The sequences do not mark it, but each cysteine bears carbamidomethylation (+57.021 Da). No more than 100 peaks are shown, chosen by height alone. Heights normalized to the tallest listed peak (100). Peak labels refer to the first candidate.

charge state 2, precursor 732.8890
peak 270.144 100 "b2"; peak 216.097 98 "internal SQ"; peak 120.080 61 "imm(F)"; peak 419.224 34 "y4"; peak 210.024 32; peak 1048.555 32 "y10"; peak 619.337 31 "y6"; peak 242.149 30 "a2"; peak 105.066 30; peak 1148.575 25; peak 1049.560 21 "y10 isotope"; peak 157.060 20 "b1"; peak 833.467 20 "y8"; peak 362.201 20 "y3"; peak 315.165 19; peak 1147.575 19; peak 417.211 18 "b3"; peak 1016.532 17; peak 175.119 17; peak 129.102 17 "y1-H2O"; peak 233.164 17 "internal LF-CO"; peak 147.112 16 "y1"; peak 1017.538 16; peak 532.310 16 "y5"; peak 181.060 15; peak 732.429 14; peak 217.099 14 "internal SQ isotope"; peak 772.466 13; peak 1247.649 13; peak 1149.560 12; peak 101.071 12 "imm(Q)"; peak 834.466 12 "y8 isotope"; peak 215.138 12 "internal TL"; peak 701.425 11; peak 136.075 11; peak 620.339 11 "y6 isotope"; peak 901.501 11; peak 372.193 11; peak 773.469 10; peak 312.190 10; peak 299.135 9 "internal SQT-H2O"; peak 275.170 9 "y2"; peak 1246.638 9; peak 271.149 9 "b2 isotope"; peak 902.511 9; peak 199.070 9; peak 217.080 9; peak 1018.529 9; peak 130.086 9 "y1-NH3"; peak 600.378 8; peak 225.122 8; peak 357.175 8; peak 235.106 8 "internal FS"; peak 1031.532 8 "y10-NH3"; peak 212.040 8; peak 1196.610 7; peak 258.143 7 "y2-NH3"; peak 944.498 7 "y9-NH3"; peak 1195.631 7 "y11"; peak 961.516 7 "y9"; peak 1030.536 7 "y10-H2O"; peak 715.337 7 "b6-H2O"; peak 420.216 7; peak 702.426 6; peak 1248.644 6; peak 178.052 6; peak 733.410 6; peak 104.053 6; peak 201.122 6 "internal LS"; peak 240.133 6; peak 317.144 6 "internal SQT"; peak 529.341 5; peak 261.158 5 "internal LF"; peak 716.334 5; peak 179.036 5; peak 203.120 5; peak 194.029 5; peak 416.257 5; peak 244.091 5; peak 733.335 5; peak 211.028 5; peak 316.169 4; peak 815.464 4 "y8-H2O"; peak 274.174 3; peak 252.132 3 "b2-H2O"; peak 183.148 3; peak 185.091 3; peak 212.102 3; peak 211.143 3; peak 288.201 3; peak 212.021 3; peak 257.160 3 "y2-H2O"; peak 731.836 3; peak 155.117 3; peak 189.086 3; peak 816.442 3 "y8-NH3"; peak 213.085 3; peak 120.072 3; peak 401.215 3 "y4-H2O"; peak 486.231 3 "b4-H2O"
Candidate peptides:
* [+42.0106]-NLFSQTLSLGSQK - confident
Mods: acetylation on the N-terminus
Error: +1.0 ppm
Share of listed intensity explained: 59%
Backbone bonds with an ion: 11 of 12
Protein: NAD-dependent protein deacetylase sirtuin-2 (SIRT2, Q8IXJ6)
Residues: 43-55
Stretches of unproven order: T6-L7

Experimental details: The sample material stems from Homo sapiens. Post-mortem brain tissue from a person with dementia was separated by ultracentrifugation into soluble and aggregated (amyloidal plaque) protein fractions to profile their proteomes and protein deamidation. Tryptic peptides of each preparation were fractionated by ERLIC and each fraction analysed by LC-MS/MS. Conditions of this sample: run type: fraction series; material: post-mortem brain tissue; clinical group: dementia; fraction: ERLIC fraction 06. Proteolytic enzyme: trypsin. Fragmented using HCD.